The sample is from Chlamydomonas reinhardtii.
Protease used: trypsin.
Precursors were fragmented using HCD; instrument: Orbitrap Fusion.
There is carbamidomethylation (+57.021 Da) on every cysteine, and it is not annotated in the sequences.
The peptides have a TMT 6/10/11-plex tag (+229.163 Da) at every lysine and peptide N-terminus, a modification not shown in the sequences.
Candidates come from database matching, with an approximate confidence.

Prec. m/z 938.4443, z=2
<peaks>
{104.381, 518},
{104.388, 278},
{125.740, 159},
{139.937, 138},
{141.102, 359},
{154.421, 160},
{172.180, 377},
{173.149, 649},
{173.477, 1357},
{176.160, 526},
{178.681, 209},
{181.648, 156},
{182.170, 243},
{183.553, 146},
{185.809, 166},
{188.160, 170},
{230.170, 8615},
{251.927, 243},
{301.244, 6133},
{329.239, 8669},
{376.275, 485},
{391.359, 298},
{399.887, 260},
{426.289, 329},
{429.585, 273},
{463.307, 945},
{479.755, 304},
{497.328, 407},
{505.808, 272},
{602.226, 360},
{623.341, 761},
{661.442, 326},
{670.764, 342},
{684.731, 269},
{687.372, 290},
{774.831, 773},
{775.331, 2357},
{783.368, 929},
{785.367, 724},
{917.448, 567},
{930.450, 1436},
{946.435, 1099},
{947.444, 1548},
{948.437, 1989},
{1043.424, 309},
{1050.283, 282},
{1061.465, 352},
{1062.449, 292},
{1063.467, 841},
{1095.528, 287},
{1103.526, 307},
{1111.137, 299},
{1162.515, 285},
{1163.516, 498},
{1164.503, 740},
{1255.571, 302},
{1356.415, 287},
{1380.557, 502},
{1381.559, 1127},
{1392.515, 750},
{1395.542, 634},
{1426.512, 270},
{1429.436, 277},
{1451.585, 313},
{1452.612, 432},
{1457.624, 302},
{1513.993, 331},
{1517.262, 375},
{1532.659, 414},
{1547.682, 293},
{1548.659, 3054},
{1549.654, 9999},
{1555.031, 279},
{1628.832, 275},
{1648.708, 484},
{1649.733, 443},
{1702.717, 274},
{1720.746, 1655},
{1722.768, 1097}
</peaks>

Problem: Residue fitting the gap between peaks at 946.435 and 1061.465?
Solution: Peak-to-peak difference 115.030; matches aspartate (D), residue mass 115.027.

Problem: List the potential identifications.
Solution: VPAGCTDYCCSK [99%]

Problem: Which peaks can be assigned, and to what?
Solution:
- cleaved tag, 230.170
- a1, 301.244
- b1, 329.239
- y1, 376.275
- b2, 426.289
- y2, 463.307
- b3, 497.328
- internal-PAGCTD, 602.226
- y3, 623.341
- y4, 783.368
- b7, 930.450
- y5, 946.435
- y6, 1061.465
- y7, 1162.515
- b10-H2O, 1395.542